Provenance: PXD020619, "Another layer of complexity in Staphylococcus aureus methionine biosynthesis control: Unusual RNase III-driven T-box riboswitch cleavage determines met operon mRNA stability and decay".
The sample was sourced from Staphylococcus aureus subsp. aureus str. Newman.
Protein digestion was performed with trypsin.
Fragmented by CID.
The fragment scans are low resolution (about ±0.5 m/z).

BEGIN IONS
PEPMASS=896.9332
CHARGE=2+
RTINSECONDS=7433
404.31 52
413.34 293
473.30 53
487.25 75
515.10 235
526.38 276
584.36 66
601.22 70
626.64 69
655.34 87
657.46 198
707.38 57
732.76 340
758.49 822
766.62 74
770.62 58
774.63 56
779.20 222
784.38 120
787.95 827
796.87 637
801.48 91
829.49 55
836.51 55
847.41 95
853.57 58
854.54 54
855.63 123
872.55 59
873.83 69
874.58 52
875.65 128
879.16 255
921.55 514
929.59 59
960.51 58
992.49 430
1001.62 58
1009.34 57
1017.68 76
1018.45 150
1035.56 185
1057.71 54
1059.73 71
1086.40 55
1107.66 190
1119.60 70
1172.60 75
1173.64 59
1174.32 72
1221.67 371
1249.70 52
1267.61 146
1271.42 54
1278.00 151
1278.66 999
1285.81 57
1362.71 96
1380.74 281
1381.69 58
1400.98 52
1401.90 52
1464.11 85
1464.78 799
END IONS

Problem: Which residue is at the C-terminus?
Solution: Arginine, R.

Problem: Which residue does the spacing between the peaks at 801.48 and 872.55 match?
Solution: Subtraction gives 71.07, which matches the residue mass of alanine (A) (71.04).

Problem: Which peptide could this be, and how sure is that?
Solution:
#1 SLQWGNDAYTMILDR[Label:13C(6)15N(4)]: 99%

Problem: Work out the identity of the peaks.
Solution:
y11: 1278.66
y13-H2O++: 787.95
y6: 758.49
y12: 1464.78
y13++: 796.87
y7: 921.55
y8: 992.49
y10: 1221.67
y12++: 732.76
y3: 413.34
b12: 1380.74
y4: 526.38
y5: 657.46
y9: 1107.66
b9: 1035.56
b9-NH3: 1018.45
b11: 1267.61
b7-NH3: 784.38
b12-H2O: 1362.71
b7: 801.48
a4: 487.25
b10-NH3: 1119.60
b8: 872.55
b12 iso1: 1381.69
y14++: 853.57
b11-H2O: 1249.70

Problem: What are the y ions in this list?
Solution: y3, y4, y5, y6, y7, y8, y9, y10, y11, y12, y13 and y14.